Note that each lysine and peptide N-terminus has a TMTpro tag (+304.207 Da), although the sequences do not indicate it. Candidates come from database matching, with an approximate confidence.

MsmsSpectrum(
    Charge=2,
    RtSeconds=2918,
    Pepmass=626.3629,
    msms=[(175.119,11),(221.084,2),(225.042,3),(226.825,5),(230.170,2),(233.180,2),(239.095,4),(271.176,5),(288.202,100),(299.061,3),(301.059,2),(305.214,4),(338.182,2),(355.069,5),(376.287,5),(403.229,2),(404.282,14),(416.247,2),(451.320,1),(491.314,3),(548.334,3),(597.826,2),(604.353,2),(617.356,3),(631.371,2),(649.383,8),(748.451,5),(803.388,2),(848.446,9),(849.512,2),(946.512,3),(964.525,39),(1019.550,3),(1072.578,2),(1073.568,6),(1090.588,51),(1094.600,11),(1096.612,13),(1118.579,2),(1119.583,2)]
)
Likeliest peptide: VSGTVTDIR [99%]
Modifications: only the fixed ones
Chemical formula: C47[13C]7H95N13[15N]2O18
Mass error: -3.4 ppm
Intensity explained: 62%
Annotated peaks: 288.202 (y2+), 964.525 (b7+), 404.282 (b1+), 175.119 (y1+), 848.446 (y8+), 649.383 (b4+), 748.451 (b5+), 376.287 (a1+), 271.176 (y2-NH3+), 305.214 (tag ion), 491.314 (b2+), 617.356 (precursor-H2O++), 946.512 (b7-H2O+), 548.334 (b3+), 631.371 (b4-H2O+), 403.229 (y3+)

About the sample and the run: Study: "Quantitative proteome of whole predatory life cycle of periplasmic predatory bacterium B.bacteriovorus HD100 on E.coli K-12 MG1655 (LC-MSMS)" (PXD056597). The sample analysed here came from Bdellovibrio bacteriovorus HD100. Sample details: strain: HD100 and K-12 MG1655; material: cell pellet; genotype: wild type; medium: Ca/HEPES buffer. Proteolytic enzyme: trypsin. Acquisition instrument: Orbitrap Fusion Lumos.